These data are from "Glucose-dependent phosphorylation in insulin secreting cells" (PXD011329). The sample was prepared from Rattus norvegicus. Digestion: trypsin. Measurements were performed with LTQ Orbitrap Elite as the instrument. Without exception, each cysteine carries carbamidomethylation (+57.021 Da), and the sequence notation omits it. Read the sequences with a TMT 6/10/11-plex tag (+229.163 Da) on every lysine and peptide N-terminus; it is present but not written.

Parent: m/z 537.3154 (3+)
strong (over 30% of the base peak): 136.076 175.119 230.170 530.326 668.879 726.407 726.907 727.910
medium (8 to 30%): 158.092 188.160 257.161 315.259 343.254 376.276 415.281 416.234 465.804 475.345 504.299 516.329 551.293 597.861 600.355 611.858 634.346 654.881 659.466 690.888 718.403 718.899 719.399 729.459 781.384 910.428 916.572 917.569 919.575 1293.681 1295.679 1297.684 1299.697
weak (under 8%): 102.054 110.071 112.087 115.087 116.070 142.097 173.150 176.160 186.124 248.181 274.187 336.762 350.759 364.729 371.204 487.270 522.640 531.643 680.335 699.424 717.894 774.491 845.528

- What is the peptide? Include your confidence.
  1) LKETEYNVR, 0.99

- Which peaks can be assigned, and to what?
  - 102.054: Imm-E
- 112.087: Imm-R-NH3
- 136.076: Imm-Y
- 158.092: y1-NH3
- 175.119: y1
- 230.170: tag ion
- 257.161: y2-NH3
- 274.187: y2
- 315.259: a1
- 343.254: b1
- 350.759: b2²⁺
- 371.204: y3-NH3
- 415.281: b3²⁺
- 465.804: b4²⁺
- 530.326: b5²⁺
- 531.643: precursor-NH3³⁺
- 551.293: y4
- 611.858: b6²⁺
- 634.346: y8²⁺
- 668.879: b7²⁺
- 680.335: y5
- 781.384: y6
- 910.428: y7

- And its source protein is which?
  Arginase-1 (Arg1, P07824), residues 40 to 48.